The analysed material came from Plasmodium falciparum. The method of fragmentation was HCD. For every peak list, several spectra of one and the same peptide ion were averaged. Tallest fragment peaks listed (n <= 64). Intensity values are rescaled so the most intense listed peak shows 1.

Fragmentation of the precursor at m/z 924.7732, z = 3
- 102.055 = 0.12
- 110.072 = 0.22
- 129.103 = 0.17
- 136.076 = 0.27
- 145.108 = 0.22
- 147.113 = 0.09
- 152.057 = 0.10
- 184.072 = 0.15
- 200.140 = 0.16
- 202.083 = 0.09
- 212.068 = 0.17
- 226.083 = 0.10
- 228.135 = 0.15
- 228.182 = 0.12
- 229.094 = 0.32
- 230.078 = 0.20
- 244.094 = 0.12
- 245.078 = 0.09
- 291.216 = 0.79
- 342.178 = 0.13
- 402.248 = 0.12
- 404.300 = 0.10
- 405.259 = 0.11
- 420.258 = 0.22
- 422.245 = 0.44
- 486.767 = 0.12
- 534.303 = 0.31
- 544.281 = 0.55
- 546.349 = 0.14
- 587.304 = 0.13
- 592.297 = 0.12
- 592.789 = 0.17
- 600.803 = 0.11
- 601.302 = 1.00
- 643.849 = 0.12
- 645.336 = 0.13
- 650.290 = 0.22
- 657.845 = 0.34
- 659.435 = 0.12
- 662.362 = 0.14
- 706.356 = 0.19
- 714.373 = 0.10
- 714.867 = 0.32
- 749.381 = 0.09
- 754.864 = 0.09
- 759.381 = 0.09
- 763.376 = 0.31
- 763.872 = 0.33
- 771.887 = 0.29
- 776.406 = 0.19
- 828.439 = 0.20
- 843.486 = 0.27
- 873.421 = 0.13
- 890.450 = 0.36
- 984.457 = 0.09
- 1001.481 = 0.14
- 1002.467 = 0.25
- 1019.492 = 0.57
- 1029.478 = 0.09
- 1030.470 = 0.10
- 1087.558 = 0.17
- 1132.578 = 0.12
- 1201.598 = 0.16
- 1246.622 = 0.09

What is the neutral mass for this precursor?
By the relation M = (m/z − 1.00728) × 3, M is 2771.298 Da.

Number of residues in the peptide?
19 residues long.

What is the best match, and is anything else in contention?
(+144.10)-K(+144.10)ELS(+79.97)DEDNLNNIENNQNEK(+144.10), 0.99

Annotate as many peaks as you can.
102.055 -> imm. E; 145.108 -> cleaved tag; 200.140 -> internal-NL-CO; 202.083 -> internal-DN-CO; 226.083 -> internal-EN-H2O; 228.135 -> internal-NL; 229.094 -> internal-NN; 230.078 -> internal-DN; 244.094 -> internal-EN; 245.078 -> internal-DE; 291.216 -> y1; 342.178 -> internal-NLN; 402.248 -> y2-H2O; 420.258 -> y2; 422.245 -> b5-H3PO4²⁺; 486.767 -> b6-H3PO4²⁺; 534.303 -> y3; 544.281 -> b7-H3PO4²⁺; 546.349 -> b2; 601.302 -> b8-H3PO4²⁺; 645.336 -> y4-NH3; 650.290 -> b8²⁺; 657.845 -> b9-H3PO4²⁺; 659.435 -> b3; 662.362 -> y4; 714.867 -> b10-H3PO4²⁺; 759.381 -> y5-NH3; 771.887 -> b11-H3PO4²⁺; 776.406 -> y5; 828.439 -> b12-H3PO4²⁺; 843.486 -> b5-H3PO4; 873.421 -> y6-NH3; 890.450 -> y6; 1001.481 -> y7-H2O; 1002.467 -> y7-NH3; 1019.492 -> y7; 1087.558 -> b7-H3PO4; 1132.578 -> y8; 1201.598 -> b8-H3PO4; 1246.622 -> y9

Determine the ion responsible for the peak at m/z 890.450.
Peak at m/z 890.450, assigned y6: the last 6 residues (NNQNEK), charge 1+.

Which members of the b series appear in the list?
b2, b3 and b8.

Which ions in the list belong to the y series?
y1, y2, y3, y4, y5, y6, y7, y8 and y9.